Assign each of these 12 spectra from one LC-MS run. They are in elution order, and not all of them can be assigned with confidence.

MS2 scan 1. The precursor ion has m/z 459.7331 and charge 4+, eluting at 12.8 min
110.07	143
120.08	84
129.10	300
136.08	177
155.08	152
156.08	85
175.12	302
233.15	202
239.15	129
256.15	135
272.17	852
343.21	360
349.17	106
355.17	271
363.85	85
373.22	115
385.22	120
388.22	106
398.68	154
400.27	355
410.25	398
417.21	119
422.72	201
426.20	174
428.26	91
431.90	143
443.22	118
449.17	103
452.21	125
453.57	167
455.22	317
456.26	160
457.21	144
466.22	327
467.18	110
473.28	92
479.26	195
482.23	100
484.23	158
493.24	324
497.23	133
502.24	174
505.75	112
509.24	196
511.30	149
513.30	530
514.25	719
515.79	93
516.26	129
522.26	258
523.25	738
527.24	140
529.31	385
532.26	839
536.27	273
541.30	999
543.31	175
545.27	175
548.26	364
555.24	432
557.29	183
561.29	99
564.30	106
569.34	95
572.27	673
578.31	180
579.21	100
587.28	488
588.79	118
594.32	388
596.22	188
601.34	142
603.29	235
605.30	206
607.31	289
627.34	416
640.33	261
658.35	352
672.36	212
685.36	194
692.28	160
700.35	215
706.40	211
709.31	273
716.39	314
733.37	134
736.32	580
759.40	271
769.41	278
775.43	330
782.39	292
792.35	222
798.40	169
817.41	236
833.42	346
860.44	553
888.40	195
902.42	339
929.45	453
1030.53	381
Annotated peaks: y1 at 175.12, y4-18^2+ at 256.15, y2 at 272.17, y3 at 400.27, b4-18 at 449.17, p-18^4+ at 455.22, b4 at 467.18, y4-18 at 511.30, y9^2+ at 515.79, b14^3+ at 522.26, y4 at 529.31, y10^2+ at 564.30, b5 at 596.22, y5-18 at 640.33, y5 at 658.35, y12^2+ at 685.36, b6-17 at 692.28, b6 at 709.31, y6 at 759.40, y7 at 860.44
Proposed sequence: KGEQELPGLTTEEKPR, carrying an aluminium ion in place of three protons (+23.958 Da) at an undetermined site [probable]

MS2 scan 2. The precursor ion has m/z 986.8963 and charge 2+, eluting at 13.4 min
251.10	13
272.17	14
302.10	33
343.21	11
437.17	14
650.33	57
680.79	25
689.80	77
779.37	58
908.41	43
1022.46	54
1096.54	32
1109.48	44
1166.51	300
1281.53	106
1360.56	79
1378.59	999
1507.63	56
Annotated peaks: int(SY) at 251.10, y2 at 272.17, b3 at 302.10, y3 at 343.21, int(EGSY) at 437.17, y6 at 650.33, y13-18^2+ at 680.79, y13^2+ at 689.80, y7 at 779.37, y8 at 908.41, y9 at 1022.46, y10 at 1109.48, y11 at 1166.51, y12 at 1281.53, y13 at 1378.59, y14 at 1507.63
Proposed sequence: GEDYEPDGSNEEGSYAPR at M+1 [secure]

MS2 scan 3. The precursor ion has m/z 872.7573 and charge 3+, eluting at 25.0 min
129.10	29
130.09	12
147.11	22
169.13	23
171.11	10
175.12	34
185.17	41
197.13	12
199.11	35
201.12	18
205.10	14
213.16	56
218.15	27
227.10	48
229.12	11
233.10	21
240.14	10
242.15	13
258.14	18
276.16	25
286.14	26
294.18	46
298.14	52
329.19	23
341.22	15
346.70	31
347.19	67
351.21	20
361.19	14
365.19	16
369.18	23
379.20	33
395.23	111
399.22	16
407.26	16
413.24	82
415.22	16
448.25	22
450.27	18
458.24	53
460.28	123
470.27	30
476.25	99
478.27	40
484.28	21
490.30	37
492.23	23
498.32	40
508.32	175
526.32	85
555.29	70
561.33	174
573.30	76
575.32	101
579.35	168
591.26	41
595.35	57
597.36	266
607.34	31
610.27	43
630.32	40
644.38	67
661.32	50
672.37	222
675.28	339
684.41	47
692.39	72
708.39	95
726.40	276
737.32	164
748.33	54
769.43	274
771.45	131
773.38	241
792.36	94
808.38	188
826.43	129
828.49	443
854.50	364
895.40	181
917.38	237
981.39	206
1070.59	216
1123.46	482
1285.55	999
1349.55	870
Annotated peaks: y1-18 at 129.10, y1-17 at 130.09, y1 at 147.11, a2 at 185.17, y2-17 at 201.12, b2 at 213.16, y2 at 218.15, int(VEG) at 286.14, int(PVP) at 294.18, int(PEA) at 298.14, y3-18 at 329.19, y3 at 347.19, int(PEAA) at 369.18, int(PPPS) at 379.20, int(PPSPV) at 478.27, int(PPPPPS) at 573.30, int(PPPSPV) at 575.32, y5 at 591.26, b6 at 595.35, y12^2+ at 675.28, b7 at 692.39, b8-18 at 771.45, y8-64 at 917.38, y8 at 981.39, b11 at 1070.59, y10 at 1123.46, y12-64 at 1285.55, y12 at 1349.55
Proposed sequence: VIVEGPPPPPSPVPEAANEM[+15.9949]DEEAK at M+1 [probable]

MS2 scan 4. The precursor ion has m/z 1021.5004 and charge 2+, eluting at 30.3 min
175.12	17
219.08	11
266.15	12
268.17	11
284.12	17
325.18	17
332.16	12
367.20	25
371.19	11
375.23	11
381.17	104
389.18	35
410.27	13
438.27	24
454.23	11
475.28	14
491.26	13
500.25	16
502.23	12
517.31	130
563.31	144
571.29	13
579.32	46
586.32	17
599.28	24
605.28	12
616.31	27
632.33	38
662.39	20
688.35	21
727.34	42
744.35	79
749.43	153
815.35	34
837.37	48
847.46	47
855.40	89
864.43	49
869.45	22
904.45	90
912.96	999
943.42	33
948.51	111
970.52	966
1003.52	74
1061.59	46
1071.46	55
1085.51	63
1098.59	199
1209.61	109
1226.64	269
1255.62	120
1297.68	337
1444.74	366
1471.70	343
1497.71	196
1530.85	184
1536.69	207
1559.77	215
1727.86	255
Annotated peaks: y1 at 175.12, int(PPA) at 266.15, int(PAD) at 284.12, int(LDAA) at 371.19, y3 at 375.23, int(DPPA) at 381.17, int(PADFA) at 502.23, y5 at 517.31, int(PPADFA) at 599.28, y6 at 632.33, b8 at 815.35, y16^2+ at 864.43, y17-17^2+ at 904.45, y17^2+ at 912.96, b9 at 943.42, y9 at 970.52, b10 at 1071.46, y10 at 1098.59, y11-17 at 1209.61, y11 at 1226.64, y12 at 1297.68, y13 at 1444.74, y14 at 1559.77, y16 at 1727.86
Proposed sequence: TDPPADFAQQPQLDAASIR at M+1 [secure]

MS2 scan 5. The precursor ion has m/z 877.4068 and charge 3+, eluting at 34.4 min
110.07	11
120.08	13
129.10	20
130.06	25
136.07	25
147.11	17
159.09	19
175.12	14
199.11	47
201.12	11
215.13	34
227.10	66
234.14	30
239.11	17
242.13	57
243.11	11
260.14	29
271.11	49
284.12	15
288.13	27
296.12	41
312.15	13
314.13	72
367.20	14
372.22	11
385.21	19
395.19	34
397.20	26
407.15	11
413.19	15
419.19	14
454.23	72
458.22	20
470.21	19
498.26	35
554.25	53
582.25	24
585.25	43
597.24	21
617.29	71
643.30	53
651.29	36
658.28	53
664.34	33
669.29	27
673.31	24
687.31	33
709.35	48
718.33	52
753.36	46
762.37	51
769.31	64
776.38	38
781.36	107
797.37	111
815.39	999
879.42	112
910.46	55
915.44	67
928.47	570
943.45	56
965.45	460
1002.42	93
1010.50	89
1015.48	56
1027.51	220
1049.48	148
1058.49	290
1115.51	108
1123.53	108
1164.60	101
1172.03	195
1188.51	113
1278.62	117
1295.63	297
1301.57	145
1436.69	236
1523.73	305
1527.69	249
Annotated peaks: H immonium at 110.07, y1-18 at 129.10, Y immonium at 136.07, y1 at 147.11, W immonium at 159.09, y3^2+ at 199.11, int(PE) at 227.10, y2 at 234.14, a2 at 260.14, b2 at 288.13, int(PES-18) at 296.12, int(PES) at 314.13, y3 at 397.20, int(GDYA) at 407.15, int(PTYG) at 419.19, y4 at 454.23, int(PESVGD) at 585.25, y5 at 617.29, int(PTYGYS) at 669.29, y6 at 718.33, y14-18^2+ at 753.36, y14^2+ at 762.37, y22^3+ at 781.36, y7-18 at 797.37, y7 at 815.39, y16^2+ at 879.42, y8-18 at 910.46, y8 at 928.47, y18^2+ at 965.45, y20-18^2+ at 1049.48, y20^2+ at 1058.49, y10 at 1164.60, y13 at 1436.69, y14 at 1523.73
Proposed sequence: WTPESVGDYASGTNHVLPTYGYSK at M+1 [secure]

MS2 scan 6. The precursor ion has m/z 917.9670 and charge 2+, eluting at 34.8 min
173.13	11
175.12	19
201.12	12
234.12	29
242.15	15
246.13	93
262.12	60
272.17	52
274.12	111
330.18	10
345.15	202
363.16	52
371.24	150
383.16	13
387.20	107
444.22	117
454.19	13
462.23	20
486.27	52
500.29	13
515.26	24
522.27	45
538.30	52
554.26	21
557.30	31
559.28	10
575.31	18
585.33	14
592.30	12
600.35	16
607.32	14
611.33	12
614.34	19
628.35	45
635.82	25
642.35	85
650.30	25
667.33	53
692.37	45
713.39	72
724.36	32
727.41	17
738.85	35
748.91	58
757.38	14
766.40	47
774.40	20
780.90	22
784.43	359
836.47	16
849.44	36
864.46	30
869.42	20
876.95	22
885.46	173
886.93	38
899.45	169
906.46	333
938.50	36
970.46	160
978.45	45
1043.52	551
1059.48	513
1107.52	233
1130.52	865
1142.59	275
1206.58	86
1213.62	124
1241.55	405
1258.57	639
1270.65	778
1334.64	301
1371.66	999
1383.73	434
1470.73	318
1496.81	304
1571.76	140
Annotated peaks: y1 at 175.12, a2 at 246.13, b2 at 274.12, b3 at 387.20, b4 at 500.29, y9-64^2+ at 522.27, y4 at 538.30, y9^2+ at 554.26, b5 at 557.30, a6 at 600.35, b6 at 628.35, y5-17 at 650.30, y5 at 667.33, y13-64^2+ at 692.37, y13^2+ at 724.36, b7 at 727.41, y14-64^2+ at 748.91, y6 at 766.40, y14^2+ at 780.90, y7-64 at 849.44, p-64^2+ at 885.46, y8-64 at 906.46, y8 at 970.46, y9-64 at 1043.52, y9 at 1107.52, y10-64 at 1142.59, y10 at 1206.58, y11-64 at 1213.62, y12-64 at 1270.65, y12 at 1334.64, y13-64 at 1383.73, y14-64 at 1496.81
Proposed sequence: C[+57.0215]ILLGAVHGM[+15.9949]VESLYR at M+1 [probable]

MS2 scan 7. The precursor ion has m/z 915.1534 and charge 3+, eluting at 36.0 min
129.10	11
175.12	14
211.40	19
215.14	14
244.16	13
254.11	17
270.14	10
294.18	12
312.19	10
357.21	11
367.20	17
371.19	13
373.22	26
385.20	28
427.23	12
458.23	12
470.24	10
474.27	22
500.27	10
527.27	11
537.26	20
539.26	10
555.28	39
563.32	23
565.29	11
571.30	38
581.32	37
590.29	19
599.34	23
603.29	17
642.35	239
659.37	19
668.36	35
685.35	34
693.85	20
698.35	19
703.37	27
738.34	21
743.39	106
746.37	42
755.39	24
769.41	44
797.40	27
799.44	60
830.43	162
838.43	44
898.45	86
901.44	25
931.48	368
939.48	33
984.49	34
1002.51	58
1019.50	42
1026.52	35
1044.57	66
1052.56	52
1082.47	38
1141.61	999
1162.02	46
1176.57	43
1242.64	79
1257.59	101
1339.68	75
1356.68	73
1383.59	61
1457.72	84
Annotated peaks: y1 at 175.12, b2 at 215.14, int(TPA) at 270.14, b3-18 at 294.18, b3 at 312.19, int(PATP) at 367.20, int(PTTA) at 371.19, y3 at 373.22, int(PSSL) at 385.20, y4 at 474.27, y11^2+ at 571.30, b6-18 at 581.32, b6 at 599.34, y6 at 642.35, y7 at 743.39, y8 at 830.43, y9 at 931.48, y10 at 1044.57, b11-18 at 1052.56, y11 at 1141.61, y13-17 at 1339.68
Proposed sequence: LTPSSLPTTATTLTNTPITSTPATPTR at M+2 [probable] / LTPSSLPTTATTLTN[+0.9840]TPITSTPATPTR at M+1 [outside chance]

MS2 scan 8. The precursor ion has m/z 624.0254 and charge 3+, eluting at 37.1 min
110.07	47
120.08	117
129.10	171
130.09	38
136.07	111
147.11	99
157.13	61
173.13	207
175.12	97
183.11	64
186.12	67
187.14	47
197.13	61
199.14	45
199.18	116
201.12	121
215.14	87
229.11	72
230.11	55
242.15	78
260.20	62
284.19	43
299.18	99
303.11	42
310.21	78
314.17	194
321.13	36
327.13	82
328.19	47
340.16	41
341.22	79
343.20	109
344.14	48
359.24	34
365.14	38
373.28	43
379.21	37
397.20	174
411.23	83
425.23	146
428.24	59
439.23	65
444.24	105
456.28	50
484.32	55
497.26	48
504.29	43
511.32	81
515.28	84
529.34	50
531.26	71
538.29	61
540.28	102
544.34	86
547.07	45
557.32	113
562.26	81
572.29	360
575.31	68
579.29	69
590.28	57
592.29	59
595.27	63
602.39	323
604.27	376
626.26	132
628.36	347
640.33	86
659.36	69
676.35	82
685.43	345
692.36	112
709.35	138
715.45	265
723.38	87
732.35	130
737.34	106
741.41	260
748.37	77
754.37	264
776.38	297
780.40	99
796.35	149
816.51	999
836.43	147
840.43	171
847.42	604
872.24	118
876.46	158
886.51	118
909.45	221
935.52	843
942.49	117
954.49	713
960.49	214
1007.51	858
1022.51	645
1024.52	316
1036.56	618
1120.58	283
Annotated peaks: y1-18 at 129.10, y1-17 at 130.09, y1 at 147.11, a2 at 173.13, b2-18 at 183.11, y3^2+ at 187.14, b2 at 201.12, y2 at 260.20, int(PDN) at 327.13, int(LTQ) at 343.20, y3 at 373.28, int(IGKE) at 428.24, int(TLTQ) at 444.24, int(LTQI) at 456.28, b5-18 at 497.26, b5 at 515.28, y5 at 602.39, b6 at 628.36, int(PDNVTL) at 640.33, b13-17^2+ at 676.35, y7 at 816.51, b8 at 840.43, b9 at 954.49
Proposed sequence: SIGKELPDNVTLTQIIK at M+1 [secure]

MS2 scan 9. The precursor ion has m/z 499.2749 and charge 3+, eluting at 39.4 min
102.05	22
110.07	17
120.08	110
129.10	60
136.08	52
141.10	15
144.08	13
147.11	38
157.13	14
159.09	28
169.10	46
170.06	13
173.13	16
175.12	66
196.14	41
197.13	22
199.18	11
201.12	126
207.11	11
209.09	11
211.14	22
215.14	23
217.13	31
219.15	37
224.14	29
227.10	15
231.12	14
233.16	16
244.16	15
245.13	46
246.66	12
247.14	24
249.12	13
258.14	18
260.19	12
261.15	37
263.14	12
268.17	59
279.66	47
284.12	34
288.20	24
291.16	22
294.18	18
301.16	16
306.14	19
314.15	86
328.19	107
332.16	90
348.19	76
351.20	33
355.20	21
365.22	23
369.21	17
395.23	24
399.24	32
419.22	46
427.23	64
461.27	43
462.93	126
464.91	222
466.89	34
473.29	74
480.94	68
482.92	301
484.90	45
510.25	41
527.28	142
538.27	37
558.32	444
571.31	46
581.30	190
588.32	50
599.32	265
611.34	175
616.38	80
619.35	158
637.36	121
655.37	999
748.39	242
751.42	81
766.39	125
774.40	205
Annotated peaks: E immonium at 102.05, F immonium at 120.08, y1-18 at 129.10, a2 at 141.10, y1 at 147.11, b2 at 169.10, int(SI-28) at 173.13, int(VP) at 197.13, int(SI) at 201.12, int(EP-18) at 209.09, int(PL) at 211.14, int(PF-28) at 217.13, int(EP) at 227.10, int(PF) at 245.13, y2 at 261.15, b3 at 268.17, y5^2+ at 279.66, int(PFS-18) at 314.15, y6^2+ at 328.19, int(PFS) at 332.16, y3 at 348.19, b4 at 365.22, y4 at 461.27, y5 at 558.32, b6-18 at 581.30, b6 at 599.32, y6-18 at 637.36, y6 at 655.37, y7-18 at 766.39
Proposed sequence: PAVPFSIEPPLSNK [secure]

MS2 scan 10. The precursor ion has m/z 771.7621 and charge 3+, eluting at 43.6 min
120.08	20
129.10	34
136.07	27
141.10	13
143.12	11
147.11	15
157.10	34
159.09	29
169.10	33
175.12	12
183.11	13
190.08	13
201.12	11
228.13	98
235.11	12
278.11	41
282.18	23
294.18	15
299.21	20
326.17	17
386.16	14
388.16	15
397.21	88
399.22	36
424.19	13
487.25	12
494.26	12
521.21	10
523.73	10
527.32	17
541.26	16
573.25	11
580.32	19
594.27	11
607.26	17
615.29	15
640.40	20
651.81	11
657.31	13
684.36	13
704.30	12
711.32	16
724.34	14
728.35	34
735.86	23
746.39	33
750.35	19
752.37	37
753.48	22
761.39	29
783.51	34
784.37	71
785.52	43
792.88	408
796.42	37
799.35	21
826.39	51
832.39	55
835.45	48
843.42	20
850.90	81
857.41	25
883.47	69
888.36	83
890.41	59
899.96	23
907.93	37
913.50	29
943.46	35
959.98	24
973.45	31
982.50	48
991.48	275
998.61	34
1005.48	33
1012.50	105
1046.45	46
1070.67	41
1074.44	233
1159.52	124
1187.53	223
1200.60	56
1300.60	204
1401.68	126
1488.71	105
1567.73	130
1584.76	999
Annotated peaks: y1-18 at 129.10, y1 at 147.11, W immonium at 159.09, b5 at 573.25, b10^2+ at 594.27, b15^2+ at 857.41, b8 at 888.36, a9 at 1046.45, b9 at 1074.44, a10 at 1159.52, b10 at 1187.53, b11 at 1300.60
Proposed sequence: EASREEEGWIIKDGIIIIIK at M+1 [uncertain]

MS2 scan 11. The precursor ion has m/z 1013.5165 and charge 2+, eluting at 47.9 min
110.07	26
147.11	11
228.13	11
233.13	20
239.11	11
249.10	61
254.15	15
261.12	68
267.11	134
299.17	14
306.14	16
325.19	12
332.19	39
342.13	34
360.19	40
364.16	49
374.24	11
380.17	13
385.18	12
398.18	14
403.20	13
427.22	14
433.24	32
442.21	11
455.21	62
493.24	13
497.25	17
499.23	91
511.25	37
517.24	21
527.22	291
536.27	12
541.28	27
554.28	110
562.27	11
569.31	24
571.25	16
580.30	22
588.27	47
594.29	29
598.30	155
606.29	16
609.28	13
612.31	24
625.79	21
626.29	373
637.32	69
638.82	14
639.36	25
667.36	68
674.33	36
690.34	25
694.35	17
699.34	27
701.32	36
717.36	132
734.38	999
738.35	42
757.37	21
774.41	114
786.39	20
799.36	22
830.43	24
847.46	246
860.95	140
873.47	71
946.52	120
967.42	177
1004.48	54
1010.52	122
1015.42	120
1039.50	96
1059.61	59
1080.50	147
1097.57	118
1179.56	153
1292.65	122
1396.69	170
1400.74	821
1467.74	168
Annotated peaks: H immonium at 110.07, y1 at 147.11, int(GVA) at 228.13, int(PGV) at 254.15, int(AQV) at 299.17, b3 at 306.14, int(PGVA) at 325.19, y3 at 374.24, b4-18 at 385.18, b4 at 403.20, b5-18 at 442.21, int(PGVAAD) at 511.25, b6-18 at 541.28, b7-18 at 612.31, y13-17^2+ at 690.34, y14^2+ at 734.38, y7 at 774.41, y17^2+ at 860.95, y8 at 873.47, y9 at 1010.52, y10 at 1097.57, y13 at 1396.69, b15 at 1467.74
Proposed sequence: FGTPGVAADISHVNTNAQVK [secure]

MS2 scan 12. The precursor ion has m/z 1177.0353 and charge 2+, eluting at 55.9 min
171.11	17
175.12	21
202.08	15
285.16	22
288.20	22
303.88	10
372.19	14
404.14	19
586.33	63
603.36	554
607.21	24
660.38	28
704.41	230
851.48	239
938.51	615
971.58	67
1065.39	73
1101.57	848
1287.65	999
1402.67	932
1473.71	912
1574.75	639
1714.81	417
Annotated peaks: b2 at 171.11, y1 at 175.12, int(NS) at 202.08, b3 at 285.16, y2 at 288.20, b4 at 372.19, y5-17 at 586.33, y5 at 603.36, y6 at 704.41, y7 at 851.48, y8 at 938.51, y9 at 1101.57, y10 at 1287.65, y11 at 1402.67, y12 at 1473.71, y13 at 1574.75
Proposed sequence: AVNSSDGM[+15.9949]TADWYSFTPAFLR at M+1 [secure]

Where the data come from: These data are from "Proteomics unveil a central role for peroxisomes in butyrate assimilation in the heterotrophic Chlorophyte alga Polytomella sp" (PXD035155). The sample derives from Polytomella sp. SAG 198.80. The study asks which metabolic pathways let the non-photosynthetic green alga Polytomella sp. assimilate butyrate, a volatile fatty acid found in dark fermentation effluents. Cells were grown on acetate or butyrate at 1 gC/L, sampled in exponential phase and compared by label-free quantitative proteomics, with three biological replicates per carbon source. Recorded for this sample: strain: SAG 198.80; material: cells; medium: HAP medium with acetate (1 gC/L); time: exponential growth phase. For digestion, trypsin was used. Instrument = Q Exactive HF.